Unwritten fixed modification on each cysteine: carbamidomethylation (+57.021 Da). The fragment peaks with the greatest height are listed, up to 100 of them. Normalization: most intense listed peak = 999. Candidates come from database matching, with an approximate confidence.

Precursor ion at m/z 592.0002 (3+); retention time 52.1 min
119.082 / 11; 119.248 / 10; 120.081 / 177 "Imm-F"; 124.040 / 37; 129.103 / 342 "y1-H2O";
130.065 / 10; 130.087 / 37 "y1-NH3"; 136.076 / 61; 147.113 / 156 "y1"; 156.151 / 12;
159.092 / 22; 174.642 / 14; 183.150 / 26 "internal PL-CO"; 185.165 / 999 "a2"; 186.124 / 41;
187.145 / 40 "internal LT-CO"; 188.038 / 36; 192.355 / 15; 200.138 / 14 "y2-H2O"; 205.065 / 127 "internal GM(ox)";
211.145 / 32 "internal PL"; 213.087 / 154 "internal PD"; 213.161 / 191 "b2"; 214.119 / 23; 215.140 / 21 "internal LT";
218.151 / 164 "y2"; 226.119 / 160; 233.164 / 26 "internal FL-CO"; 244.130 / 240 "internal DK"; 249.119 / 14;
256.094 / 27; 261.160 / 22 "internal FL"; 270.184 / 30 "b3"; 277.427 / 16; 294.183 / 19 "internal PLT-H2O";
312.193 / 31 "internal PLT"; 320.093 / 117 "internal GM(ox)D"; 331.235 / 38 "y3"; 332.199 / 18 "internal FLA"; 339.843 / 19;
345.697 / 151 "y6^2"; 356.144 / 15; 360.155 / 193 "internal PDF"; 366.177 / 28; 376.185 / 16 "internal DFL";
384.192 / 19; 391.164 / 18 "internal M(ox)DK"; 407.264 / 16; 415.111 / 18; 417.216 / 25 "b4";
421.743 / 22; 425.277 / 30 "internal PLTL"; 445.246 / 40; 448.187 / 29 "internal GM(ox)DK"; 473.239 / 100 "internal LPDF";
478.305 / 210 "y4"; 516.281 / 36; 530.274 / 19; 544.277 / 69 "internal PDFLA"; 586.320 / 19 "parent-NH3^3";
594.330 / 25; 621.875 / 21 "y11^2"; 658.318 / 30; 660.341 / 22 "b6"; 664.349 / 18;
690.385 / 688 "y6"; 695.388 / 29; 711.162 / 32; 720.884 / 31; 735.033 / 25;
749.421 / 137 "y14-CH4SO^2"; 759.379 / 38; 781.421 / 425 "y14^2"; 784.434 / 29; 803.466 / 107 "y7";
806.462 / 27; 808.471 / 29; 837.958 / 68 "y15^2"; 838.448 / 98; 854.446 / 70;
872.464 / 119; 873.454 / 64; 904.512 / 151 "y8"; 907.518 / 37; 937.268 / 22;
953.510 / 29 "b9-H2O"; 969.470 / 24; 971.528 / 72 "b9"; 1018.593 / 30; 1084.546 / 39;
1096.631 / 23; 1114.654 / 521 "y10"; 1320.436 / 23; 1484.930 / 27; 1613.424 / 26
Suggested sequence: VIGM(ox)DKPLTLPDFLAK (confidence 0.99)
Elemental formula: C82H136N18O23S
Calculated monoisotopic mass: 1772.9746 Da
Error: +2.3 ppm
Backbone bonds with an ion: 13 of 15
Protein's organism: Homo sapiens
Measured neutral mass: 1772.979 Da

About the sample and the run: This sample is of Homo sapiens origin. Fragmentation = HCD.